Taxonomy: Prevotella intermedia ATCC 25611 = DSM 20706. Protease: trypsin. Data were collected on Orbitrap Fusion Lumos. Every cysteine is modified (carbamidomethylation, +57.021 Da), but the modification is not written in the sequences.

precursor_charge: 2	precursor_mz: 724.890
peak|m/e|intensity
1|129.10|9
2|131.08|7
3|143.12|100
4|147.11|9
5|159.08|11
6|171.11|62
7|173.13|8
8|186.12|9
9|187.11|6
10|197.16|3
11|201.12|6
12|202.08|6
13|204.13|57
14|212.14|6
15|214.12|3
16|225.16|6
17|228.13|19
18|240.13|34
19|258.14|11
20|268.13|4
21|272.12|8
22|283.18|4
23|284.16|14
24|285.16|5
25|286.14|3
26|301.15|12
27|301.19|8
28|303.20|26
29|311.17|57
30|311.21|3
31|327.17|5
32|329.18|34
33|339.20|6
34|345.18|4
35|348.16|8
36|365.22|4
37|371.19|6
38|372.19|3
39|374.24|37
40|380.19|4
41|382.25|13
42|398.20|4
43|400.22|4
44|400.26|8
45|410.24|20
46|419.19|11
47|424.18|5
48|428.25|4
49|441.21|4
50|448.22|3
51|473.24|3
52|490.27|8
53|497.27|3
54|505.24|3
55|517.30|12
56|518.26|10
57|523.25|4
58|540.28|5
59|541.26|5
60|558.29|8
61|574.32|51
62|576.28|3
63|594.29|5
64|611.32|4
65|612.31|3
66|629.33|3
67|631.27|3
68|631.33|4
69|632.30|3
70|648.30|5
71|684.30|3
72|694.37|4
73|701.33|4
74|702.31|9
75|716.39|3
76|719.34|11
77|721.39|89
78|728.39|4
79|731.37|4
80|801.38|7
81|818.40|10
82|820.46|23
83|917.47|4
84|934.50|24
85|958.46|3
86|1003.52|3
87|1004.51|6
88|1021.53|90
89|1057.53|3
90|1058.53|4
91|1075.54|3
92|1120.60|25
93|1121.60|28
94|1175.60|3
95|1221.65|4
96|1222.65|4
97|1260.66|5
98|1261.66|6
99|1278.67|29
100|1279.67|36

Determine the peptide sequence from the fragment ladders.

The neutral mass of the precursor (m/z 724.890, 2+) is 1447.765 Da.

y ladder (C-terminus first), start = water + proton (19.018):
y1 147.11: +128.09 = K
y2 204.13: +57.02 = G
y3 303.20: +99.07 = V
y4 374.24: +71.04 = A
y5 517.30: +143.06 = E(+14.02)
y6 574.32: +57.02 = G
y7 721.39: +147.07 = F
y8 820.46: +99.07 = V
y9 934.50: +114.04 = N
y10 1021.53: +87.03 = S
y11 1120.60: +99.07 = V
y12 1221.65: +101.05 = T
y13 1278.67: +57.02 = G
Delta (MH+ - last y): 170.10 = maybe A + V, or G + L/I; order not shown

Take a proton (1.007) as the start and read the b series from the N-terminus:
b2 171.11: +170.10 = maybe A + V, or G + L/I; order not shown
b3 228.13: +57.02 = G
b4 329.18: +101.05 = T
b5 428.25: +99.07 = V
b7 629.33: +201.08 = maybe N + S; order not shown
b8 728.39: +99.06 = V
b? 1075.54: +347.15 = an unresolved gap

From these steps alone: {170.10}GTVSNVFGE[Methyl]AVGK.

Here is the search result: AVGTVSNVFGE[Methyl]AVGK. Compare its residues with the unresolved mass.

AV weighs 170.106, for the gap of 170.10.
Total: 1447.767 Da calculated, 1447.765 Da from the precursor.

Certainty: 90%
Peak assignments:
129.10: y(1)-H2O
131.08: int(GT-CO)
143.12: a(2)
147.11: y(1)
159.08: int(GT)
171.11: b(2)
173.13: int(TV-CO)
186.12: y(2)-H2O
187.11: y(2)-NH3
201.12: int(TV)
202.08: int(SN)
204.13: y(2)
214.12: int(NV)
228.13: b(3)
240.13: int(VGT-H2O)
258.14: int(VGT)
272.12: int(GE[Methyl]A)
301.15: int(VSN)
301.19: a(4)
303.20: y(3)
311.17: b(4)-H2O
329.18: b(4)
345.18: int(GTVS)
348.16: int(FGE[Methyl])
371.19: int(GE[Methyl]AV)
374.24: y(4)
400.22: int(VSNV)
400.26: a(5)
410.24: b(5)-H2O
419.19: int(FGE[Methyl]A)
428.25: b(5)
448.22: int(SNVF)
497.27: b(6)-H2O
517.30: y(5)
574.32: y(6)
612.31: b(7)-NH3
629.33: b(7)
721.39: y(7)
728.39: b(8)
820.46: y(8)
917.47: y(9)-NH3
934.50: y(9)
1003.52: y(10)-H2O
1004.51: y(10)-NH3
1021.53: y(10)
1057.53: b(11)-H2O
1058.53: b(11)-H2O M+1
1075.54: b(11)
1120.60: y(11)
1121.60: y(11) M+1
1221.65: y(12)
1222.65: y(12) M+1
1260.66: y(13)-H2O
1261.66: y(13)-H2O M+1
1278.67: y(13)
1279.67: y(13) M+1